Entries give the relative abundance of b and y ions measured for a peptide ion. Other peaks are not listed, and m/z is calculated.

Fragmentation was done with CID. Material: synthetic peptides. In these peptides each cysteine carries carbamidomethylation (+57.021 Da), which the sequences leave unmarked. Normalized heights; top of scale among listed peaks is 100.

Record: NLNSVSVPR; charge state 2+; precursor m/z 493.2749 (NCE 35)
175.1190 [3] y1
228.1343 [36] b2
229.6397 [4] y4++
272.1717 [56] y2
342.1772 [6] b3
371.2401 [22] y3
379.7114 [3] y7++
429.2092 [12] b4
436.2534 [6] y8++
458.2722 [70] y4
528.2776 [21] b5
557.3406 [19] y5
615.3097 [10] b6
644.3726 [30] y6
714.3781 [12] b7
758.4155 [100] y7

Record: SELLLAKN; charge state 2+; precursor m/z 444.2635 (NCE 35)
133.0608 [20] y1
217.0819 [71] b2
261.1557 [43] y2
279.6841 [2] y5++
330.1660 [92] b3
332.1928 [66] y3
336.2262 [10] y6++
378.2367 [65] b7++
400.7475 [10] y7++
556.3341 [47] b5
558.3610 [68] y5
627.3712 [76] b6
671.4450 [100] y6
755.4662 [94] b7

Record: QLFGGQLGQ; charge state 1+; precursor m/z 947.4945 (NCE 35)
317.1819 [7] y3
445.2405 [10] y4
502.2620 [13] y5
503.2613 [33] b5
559.2834 [40] y6
631.3198 [27] b6
706.3519 [100] y7
744.4039 [77] b7
801.4254 [60] b8
819.4359 [7] y8

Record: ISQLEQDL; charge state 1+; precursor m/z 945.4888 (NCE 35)
329.1819 [8] b3
375.1874 [5] y3
442.2660 [12] b4
504.2300 [7] y4
571.3086 [34] b5
617.3141 [12] y5
699.3672 [46] b6
745.3727 [17] y6
814.3941 [100] b7
832.4047 [5] y7

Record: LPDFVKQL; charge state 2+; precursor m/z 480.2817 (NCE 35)
211.1441 [5] b2
260.1605 [3] y2
326.1711 [4] b3
388.2554 [7] y3
414.7343 [8] b7++
423.7396 [100] y7++
473.2395 [3] b4
487.3239 [5] y4
572.3079 [8] b5
634.3923 [6] y5
700.4028 [13] b6
749.4192 [17] y6
828.4614 [4] b7
846.4720 [10] y7